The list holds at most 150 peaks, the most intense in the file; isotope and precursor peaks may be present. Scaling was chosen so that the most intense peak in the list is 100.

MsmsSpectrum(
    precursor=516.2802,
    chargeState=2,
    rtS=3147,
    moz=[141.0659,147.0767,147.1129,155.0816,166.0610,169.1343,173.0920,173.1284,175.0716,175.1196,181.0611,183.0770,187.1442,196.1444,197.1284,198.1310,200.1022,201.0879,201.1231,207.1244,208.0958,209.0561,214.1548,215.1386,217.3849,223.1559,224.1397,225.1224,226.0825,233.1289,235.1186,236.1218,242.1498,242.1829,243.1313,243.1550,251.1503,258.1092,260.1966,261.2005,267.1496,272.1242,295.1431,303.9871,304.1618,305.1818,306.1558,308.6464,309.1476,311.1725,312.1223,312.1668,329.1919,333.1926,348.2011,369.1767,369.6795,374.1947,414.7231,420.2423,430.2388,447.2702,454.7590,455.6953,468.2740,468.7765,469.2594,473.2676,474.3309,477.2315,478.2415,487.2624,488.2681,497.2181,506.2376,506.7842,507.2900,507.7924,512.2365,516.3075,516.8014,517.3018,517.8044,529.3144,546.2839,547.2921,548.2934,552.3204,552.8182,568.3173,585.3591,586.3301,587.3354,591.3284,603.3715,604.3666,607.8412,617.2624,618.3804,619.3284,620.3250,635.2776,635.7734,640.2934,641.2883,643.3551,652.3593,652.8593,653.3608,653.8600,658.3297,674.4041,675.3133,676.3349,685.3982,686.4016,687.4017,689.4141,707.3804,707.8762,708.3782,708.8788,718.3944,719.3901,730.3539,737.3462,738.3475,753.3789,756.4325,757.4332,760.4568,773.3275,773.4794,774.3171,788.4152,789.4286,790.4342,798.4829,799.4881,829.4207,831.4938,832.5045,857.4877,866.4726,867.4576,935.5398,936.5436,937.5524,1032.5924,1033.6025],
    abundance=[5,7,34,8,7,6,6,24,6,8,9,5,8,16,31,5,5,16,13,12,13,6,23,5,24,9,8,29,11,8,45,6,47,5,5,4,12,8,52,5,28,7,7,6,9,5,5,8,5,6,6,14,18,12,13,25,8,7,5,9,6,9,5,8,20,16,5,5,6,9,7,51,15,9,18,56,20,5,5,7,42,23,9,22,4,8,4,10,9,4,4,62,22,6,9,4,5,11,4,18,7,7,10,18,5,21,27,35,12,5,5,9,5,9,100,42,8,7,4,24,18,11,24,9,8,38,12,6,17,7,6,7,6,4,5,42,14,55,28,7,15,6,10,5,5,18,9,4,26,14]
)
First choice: SSTLNPVWK
Probability: 0.90
Modifications: none
Intensity explained: 6%
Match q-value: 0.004
Precursor neutral mass: 1030.546 Da
Order not shown by the fragments: T3-L4, P6-V7
Fragment matches: {"147.0767": "a2+", "147.1129": "y1+", "175.0716": "b2+", "258.1092": "b3-H2O+", "333.1926": "y2+", "420.2423": "y7-H2O++", "529.3144": "y4+", "643.3551": "y5+", "857.4877": "y7+"}

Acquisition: The biological source of the sample is Bos taurus. The sample: material: hypothalamic arcuate nucleus. The enzyme used for digestion was trypsin. Mass spectrometer Q Exactive HF, fragmentation HCD.